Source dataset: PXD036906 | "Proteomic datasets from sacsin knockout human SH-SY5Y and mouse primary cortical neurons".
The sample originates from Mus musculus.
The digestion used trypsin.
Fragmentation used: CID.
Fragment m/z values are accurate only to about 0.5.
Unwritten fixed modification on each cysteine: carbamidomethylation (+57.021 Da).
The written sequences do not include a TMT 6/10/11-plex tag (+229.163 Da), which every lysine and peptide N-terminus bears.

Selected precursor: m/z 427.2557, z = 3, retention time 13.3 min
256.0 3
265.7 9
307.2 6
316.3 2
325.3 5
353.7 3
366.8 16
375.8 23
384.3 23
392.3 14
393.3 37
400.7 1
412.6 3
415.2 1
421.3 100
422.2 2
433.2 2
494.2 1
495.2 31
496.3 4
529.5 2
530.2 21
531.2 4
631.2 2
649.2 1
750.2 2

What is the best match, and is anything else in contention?
GAHPGTPGK (prob. 98%)

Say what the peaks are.
ion	m/z
y2	433.2
y3	530.2
y3(2+)	265.7
y6(2+)	393.3
b3	495.2
b5	649.2
b5(2+)	325.3
b6	750.2
b6(2+)	375.8
y4-H2O(2+)	307.2
y6-H2O(2+)	384.3
b6-H2O(2+)	366.8
prec-H2O(3+)	421.3
b3 M+1	496.3
y3 M+1	531.2

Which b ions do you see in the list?
b3, b5 and b6.

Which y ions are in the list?
y2, y3 and y6.